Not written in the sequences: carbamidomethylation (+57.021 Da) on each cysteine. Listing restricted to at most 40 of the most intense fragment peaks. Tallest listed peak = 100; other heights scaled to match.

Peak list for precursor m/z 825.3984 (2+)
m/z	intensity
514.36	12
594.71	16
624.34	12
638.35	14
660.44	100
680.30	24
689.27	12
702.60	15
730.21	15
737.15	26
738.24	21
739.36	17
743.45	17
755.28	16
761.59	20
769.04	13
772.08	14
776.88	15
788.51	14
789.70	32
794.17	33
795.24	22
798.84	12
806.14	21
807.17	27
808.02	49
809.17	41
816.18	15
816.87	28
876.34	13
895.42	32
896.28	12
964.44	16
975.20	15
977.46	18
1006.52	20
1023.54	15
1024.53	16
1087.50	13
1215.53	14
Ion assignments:
y6	680.30
y7 +G	737.15
y8 +G	794.17
y9 +T	895.42
y10 +Q	1023.54
b5	514.36
b7 +IQ	755.28
precursor-H2O²⁺	816.18
y9 iso1	896.28
Best candidate: GVLDEIQTGGPAAM(ox)M(ox)K 0.90
Formula: C68H116N18O25S2; Mass error: +1.3 ppm; Explained intensity: 22%; Bonds covered: 6 of 15; Protein match: STI1/HOP DP domain-containing protein (KP509_10G054600, A0A8T2U1K3); Species: Ceratopteris richardii; Precursor neutral mass: 1648.782 Da; Stretches of unproven order: G1-E5, P11-K16

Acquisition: This one is from Ceratopteris richardii. Frozen fronds powdered, extracted in Tris/NaCl/NP40 buffer, fractionated by SEC (BioSep SEC-s4000), SP3 bead digestion with trypsin, C18 desalting, Orbitrap Fusion data-dependent CID, 75 min gradient. The digest was prepared with trypsin. Mass spectrometer used: Orbitrap Fusion. Fragment m/z values are accurate only to about 0.5.